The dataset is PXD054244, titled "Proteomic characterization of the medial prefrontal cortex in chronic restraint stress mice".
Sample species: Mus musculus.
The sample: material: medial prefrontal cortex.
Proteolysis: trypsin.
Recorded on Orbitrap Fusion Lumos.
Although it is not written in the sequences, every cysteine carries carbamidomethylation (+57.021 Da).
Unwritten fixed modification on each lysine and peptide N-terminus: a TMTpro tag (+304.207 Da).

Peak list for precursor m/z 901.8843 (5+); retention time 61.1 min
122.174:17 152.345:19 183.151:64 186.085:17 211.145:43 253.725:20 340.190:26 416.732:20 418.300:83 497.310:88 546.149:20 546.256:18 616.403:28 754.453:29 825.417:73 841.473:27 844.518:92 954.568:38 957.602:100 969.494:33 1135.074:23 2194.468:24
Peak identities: y4(2+) at 416.73, y11(2+) at 825.42, b1 at 418.30, b3 at 616.40, b5 at 844.52, b6 at 957.60, internal LP-CO at 183.15, internal LP at 211.15, internal PIE at 340.19
Top hit: LPTIDLPIESVSLSLQDLIGYFHPPDEHLEHEDK (confidence 60%)
Precursor neutral mass: 4504.385 Da